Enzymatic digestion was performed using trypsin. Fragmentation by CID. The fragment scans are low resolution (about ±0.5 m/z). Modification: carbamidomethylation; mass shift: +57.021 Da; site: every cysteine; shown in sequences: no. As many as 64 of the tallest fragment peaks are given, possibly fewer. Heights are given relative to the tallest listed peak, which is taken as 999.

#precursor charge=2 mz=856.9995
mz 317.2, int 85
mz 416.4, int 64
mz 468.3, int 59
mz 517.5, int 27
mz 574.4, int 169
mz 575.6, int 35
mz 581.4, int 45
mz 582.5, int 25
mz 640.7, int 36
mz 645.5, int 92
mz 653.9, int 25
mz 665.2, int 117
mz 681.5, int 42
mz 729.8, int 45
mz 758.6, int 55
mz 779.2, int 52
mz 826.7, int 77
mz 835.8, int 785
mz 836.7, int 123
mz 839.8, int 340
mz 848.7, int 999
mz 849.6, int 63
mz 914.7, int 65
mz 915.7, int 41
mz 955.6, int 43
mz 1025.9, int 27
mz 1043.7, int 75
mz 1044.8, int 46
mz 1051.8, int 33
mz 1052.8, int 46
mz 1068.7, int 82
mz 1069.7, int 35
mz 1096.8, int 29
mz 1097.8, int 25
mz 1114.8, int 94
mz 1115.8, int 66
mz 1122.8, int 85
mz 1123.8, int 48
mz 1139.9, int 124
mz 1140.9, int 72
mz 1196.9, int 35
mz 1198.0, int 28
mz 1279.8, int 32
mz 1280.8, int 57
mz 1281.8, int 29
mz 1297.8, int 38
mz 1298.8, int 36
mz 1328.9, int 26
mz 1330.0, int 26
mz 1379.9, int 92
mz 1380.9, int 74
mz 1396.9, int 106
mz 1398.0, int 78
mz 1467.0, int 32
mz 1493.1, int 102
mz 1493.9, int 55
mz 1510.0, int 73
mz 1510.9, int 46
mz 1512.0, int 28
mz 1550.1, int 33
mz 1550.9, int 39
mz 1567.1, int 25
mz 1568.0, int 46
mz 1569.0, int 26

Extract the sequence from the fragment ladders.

Precursor m/z 856.9995 at 2+ works out to 1711.984 Da neutral mass.

We read the y series from the C-terminus, starting from water plus a proton (19.018):
y(n) 317.2: +298.2 = a gap, not read here
y(n) 416.4: +99.2 = V
y(n) 517.5: +101.1 = T
y(n) 574.4: +56.9 = G
y(n) 645.5: +71.1 = A
y(n) 758.6: +113.1 = L/I
y(n) 914.7: +156.1 = R
y(n) 1043.7: +129.0 = E
y(n) 1114.8: +71.1 = A
y(n) 1328.9: +214.1 = tentatively D + V, or L/I + T, order unknown
From the final y ion to the whole peptide (MH+): 384.1 = a gap, not read here

b ladder, read from the N-terminal end, beginning with a proton (1.007):
b(n) 955.6: +954.6 = a gap, not read here
b(n) 1068.7: +113.1 = L/I
b(n) 1139.9: +71.2 = A
b(n) 1297.8: +157.9 = tentatively A + S, or G + T, order unknown
b(n) 1396.9: +99.1 = V
b(n) 1510.0: +113.1 = L/I
b(n) 1567.1: +57.1 = G
End of the b ladder to MH+ - H2O: 127.9 = K/Q

Putting the steps together: [384.1 Da][214.1 Da]AERLAGTVLG(K/Q). This is not a full sequence. Each L may be isoleucine.

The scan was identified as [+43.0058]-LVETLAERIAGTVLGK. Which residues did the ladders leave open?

Gap 384.1 -> [+43.0058]-LVE (384.201)
Gap 214.1 -> TL (214.132)
Whole peptide: calculated 1711.983 Da, measured 1711.984.

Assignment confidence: 90%
Peak assignments:
317.2  y3
416.4  y4
468.3  b4-H2O
517.5  y5
574.4  y6
575.6  y6 isotope
581.4  b5-H2O
645.5  y7
665.2  y13^2+
758.6  y8
779.2  y15^2+
914.7  y9
915.7  y9 isotope
955.6  b8
1043.7  y10
1044.8  y10 isotope
1051.8  b9-NH3
1068.7  b9
1069.7  b9 isotope
1096.8  y11-H2O
1114.8  y11
1115.8  y11 isotope
1122.8  b10-NH3
1123.8  b10-NH3 isotope
1139.9  b10
1140.9  b10 isotope
1279.8  b12-H2O
1280.8  b12-NH3
1281.8  b12-NH3 isotope
1297.8  b12
1298.8  b12 isotope
1328.9  y13
1330.0  y13 isotope
1379.9  b13-NH3
1380.9  b13-NH3 isotope
1396.9  b13
1398.0  b13 isotope
1493.1  b14-NH3
1493.9  b14-NH3 isotope
1510.0  b14
1510.9  b14 isotope
1550.1  b15-NH3
1550.9  b15-NH3 isotope
1567.1  b15